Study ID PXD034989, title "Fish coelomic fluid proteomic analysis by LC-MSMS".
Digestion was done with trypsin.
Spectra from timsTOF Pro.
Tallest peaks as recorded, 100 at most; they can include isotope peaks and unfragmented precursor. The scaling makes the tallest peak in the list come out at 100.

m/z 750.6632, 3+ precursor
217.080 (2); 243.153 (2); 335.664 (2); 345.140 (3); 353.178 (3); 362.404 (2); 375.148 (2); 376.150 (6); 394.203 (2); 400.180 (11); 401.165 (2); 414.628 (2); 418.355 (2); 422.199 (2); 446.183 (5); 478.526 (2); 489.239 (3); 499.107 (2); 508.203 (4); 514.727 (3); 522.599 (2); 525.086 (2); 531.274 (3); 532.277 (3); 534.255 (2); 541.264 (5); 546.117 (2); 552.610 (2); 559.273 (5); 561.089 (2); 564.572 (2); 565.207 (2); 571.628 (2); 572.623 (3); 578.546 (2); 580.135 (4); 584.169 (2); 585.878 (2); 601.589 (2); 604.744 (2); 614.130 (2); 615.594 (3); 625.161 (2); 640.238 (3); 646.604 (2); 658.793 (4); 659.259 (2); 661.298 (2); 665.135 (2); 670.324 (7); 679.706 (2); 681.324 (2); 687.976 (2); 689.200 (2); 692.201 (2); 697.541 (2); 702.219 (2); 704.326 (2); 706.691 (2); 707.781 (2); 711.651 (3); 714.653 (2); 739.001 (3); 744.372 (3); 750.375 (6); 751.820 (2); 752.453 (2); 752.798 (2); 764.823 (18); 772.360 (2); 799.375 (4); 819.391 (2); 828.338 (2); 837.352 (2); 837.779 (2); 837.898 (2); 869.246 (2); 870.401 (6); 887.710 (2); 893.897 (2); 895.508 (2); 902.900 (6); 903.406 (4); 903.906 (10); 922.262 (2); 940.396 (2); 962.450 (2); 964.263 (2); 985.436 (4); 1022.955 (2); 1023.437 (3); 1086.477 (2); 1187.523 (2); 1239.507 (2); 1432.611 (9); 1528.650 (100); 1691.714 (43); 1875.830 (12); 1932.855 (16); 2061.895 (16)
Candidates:
1. TSEGALYPDETTDAEKHDDR 0.99
Elemental formula: C92H140N26O40 | Matched intensity: 64% | Cleavages seen: 14 of 19 | Order not shown by the fragments: T1-S2, K16-R20
Peaks accounted for:
670.32: y(5)+
335.66: y(5)++
799.38: y(6)+
400.18: y(6)++
870.40: y(7)+
985.44: y(8)+
1086.48: y(9)+
1187.52: y(10)+
658.79: y(11)++
1528.65: y(13)+
764.82: y(13)++
1691.71: y(14)+
902.90: y(15)++
1875.83: y(16)+
1932.86: y(17)+
2061.90: y(18)+
375.15: b(4)+
446.18: b(5)+
559.27: b(6)+
819.39: b(8)+
707.78: y(12)-NH3++
837.35: y(14)-H2O++
893.90: y(15)-H2O++
1022.96: y(18)-NH3++
541.26: b(6)-H2O+
704.33: b(7)-H2O+
531.27: a(6)+
217.08: internal-SE
345.14: internal-SEGA
376.15: internal-YPD
903.41: y(15)++ isotope